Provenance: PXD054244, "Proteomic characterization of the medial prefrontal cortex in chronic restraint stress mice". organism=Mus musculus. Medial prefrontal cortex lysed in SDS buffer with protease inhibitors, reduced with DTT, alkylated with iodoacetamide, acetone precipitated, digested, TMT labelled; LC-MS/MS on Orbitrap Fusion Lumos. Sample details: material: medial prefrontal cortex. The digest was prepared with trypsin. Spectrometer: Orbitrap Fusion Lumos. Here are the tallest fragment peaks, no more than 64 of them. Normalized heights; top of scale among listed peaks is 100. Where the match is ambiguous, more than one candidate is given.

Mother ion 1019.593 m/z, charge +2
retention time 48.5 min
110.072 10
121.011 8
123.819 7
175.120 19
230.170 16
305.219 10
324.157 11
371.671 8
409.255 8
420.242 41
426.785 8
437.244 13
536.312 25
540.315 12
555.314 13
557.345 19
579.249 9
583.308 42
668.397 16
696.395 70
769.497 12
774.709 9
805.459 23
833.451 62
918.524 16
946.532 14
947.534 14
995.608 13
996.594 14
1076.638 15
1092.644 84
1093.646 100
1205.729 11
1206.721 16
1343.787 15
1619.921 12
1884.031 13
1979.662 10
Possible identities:
1. [+304.2071]-DYLHLPPEIVPATLR - 0.99
Modified residues: a TMTpro tag on the N-terminus | Calculated mass: 2037.1584 Da | Matched intensity: 76% | Cleavages seen: 9 of 14 | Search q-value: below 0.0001 | Residues the ladder does not order: P7-E8, I9-V10, P11-L14
Peak annotations: {"imm(H)": 110.07, "y1": 175.12, "internal PPE": 324.16, "b1": 420.24, "internal LPPE": 437.24, "internal PPEIV": 536.31, "y5-NH3": 540.32, "a2": 555.31, "y5": 557.35, "b2": 583.31, "a3": 668.40, "b3": 696.40, "y7": 769.50, "a4": 805.46, "b4": 833.45, "b5": 946.53, "b5 13C": 947.53, "y9": 995.61, "y10": 1092.64, "y10 13C": 1093.65, "y11": 1205.73}